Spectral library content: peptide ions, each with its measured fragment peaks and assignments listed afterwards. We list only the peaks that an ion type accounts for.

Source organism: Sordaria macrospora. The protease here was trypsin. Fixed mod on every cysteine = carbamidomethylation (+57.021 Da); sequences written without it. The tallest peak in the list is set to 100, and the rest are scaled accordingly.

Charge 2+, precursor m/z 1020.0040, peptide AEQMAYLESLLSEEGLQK
147.113 ... 7.4 = y1
173.092 ... 8.4 = a2
201.087 ... 28.3 = b2
257.160 ... 7.8 = y2-H2O
258.109 ... 10.5 = int(EQ)
258.145 ... 11.8 = y2-NH3
260.106 ... 11.0 = int(QM)
275.171 ... 10.1 = y2
329.145 ... 88.2 = b3
331.142 ... 10.2 = int(QMA)
442.172 ... 8.3 = b4-H2O
445.276 ... 48.2 = y4
460.184 ... 18.3 = b4
531.223 ... 39.1 = b5
574.321 ... 34.5 = y5
694.283 ... 24.0 = b6
703.363 ... 29.4 = y6
790.394 ... 90.0 = y7
807.364 ... 16.4 = b7
903.480 ... 58.9 = y8
1016.570 ... 32.0 = y9
1103.597 ... 71.9 = y10
1214.617 ... 16.4 = y11-H2O
1232.636 ... 100.0 = y11
1345.722 ... 82.2 = y12
1508.785 ... 55.1 = y13
1509.788 ... 68.4 = y13 13C
Match confidence: 99%

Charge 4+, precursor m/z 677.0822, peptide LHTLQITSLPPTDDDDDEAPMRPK
251.150 ... 5.0 = b2
352.197 ... 1.9 = b3
526.210 ... 1.9 = int(PPTDD)
593.341 ... 15.8 = b5
628.359 ... 29.4 = y5
699.393 ... 5.1 = y6
706.427 ... 8.7 = b6
785.372 ... 3.1 = y21^3+
828.439 ... 7.3 = y7
876.493 ... 16.5 = b8-H2O
894.499 ... 6.5 = b8
943.466 ... 4.2 = y8
989.565 ... 2.4 = b9-H2O
1007.578 ... 2.7 = b9
1173.521 ... 3.6 = y10
1504.596 ... 2.3 = y13
1601.660 ... 20.0 = y14
1680.701 ... 8.5 = y15-H2O
1698.721 ... 100.0 = y15
Match confidence: 99%

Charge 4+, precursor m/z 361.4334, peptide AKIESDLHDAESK
102.055 ... 12.2 = imm(E)
110.071 ... 38.4 = imm(H)
129.102 ... 100.0 = y1-H2O
130.086 ... 9.3 = y1-NH3
147.113 ... 12.1 = y1
200.139 ... 14.8 = b2
203.066 ... 3.3 = int(SD)
215.138 ... 5.8 = int(IE-CO)
234.145 ... 39.6 = y2
243.135 ... 4.3 = int(IE)
251.151 ... 7.0 = int(LH)
253.093 ... 7.3 = int(HD)
267.136 ... 2.8 = y7^3+
295.212 ... 5.4 = b3-H2O
313.223 ... 9.0 = b3
343.658 ... 15.5 = y6^2+
345.178 ... 4.4 = y3-H2O
366.178 ... 5.9 = int(DLH)
434.225 ... 8.0 = y4
453.172 ... 6.4 = int(HDAE)
457.717 ... 2.9 = y8^2+
501.229 ... 4.9 = y9^2+
549.251 ... 29.4 = y5
668.299 ... 3.2 = y6-H2O
686.308 ... 19.1 = y6
799.394 ... 11.3 = y7
1112.482 ... 6.4 = y10-H2O
Match confidence: 99%

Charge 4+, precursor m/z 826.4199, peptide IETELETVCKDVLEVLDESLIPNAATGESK
229.118 ... 2.8 = int(EV)
234.144 ... 2.5 = y2
243.134 ... 6.6 = b2
245.077 ... 2.4 = int(DE)
283.140 ... 2.5 = int(PNA)
342.202 ... 1.7 = int(VLE)
420.207 ... 2.5 = y4
457.228 ... 1.8 = int(DVLE)
473.223 ... 2.0 = b4
521.257 ... 5.0 = y5
592.296 ... 4.4 = y6
663.330 ... 5.3 = y7
715.356 ... 2.7 = b6
777.371 ... 5.8 = y8
798.384 ... 1.5 = b7-H2O
816.407 ... 2.2 = b7
856.415 ... 5.0 = y9-H2O
874.427 ... 100.0 = y9
897.458 ... 3.7 = b8-H2O
915.467 ... 2.5 = b8
987.509 ... 9.8 = y10
1075.495 ... 1.6 = b9
1100.594 ... 1.9 = y11
1318.623 ... 6.3 = b11
1417.691 ... 11.5 = b12
1530.767 ... 8.2 = b13
1641.801 ... 3.3 = b14-H2O
1659.808 ... 19.3 = b14
1740.869 ... 2.2 = b15-H2O
1758.883 ... 7.5 = b15
Match confidence: 99%

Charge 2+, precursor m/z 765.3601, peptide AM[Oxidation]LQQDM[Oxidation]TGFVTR
155.081 ... 12.9 = b2-CH4SO
175.119 ... 16.0 = y1
219.080 ... 100.0 = b2
242.150 ... 20.7 = int(LQ)
268.167 ... 8.3 = b3-CH4SO
276.166 ... 29.7 = y2
332.163 ... 27.8 = b3
375.233 ... 21.4 = y3
460.224 ... 10.4 = b4
522.303 ... 8.6 = y4
579.326 ... 36.1 = y5
590.772 ... 9.3 = y10-H2O^2+
680.372 ... 30.9 = y6
733.358 ... 9.1 = parent-CH4SO^2+
827.409 ... 26.1 = y7
878.438 ... 34.7 = y8-CH4SO
942.433 ... 47.5 = y8
1006.489 ... 64.5 = y9-CH4SO
1052.474 ... 6.8 = y9-H2O
1053.473 ... 16.1 = y9-NH3
1070.495 ... 78.2 = y9
1134.557 ... 28.8 = y10-CH4SO
1198.555 ... 35.6 = y10
1247.639 ... 36.0 = y11-CH4SO
1311.638 ... 39.3 = y11
Match confidence: 99%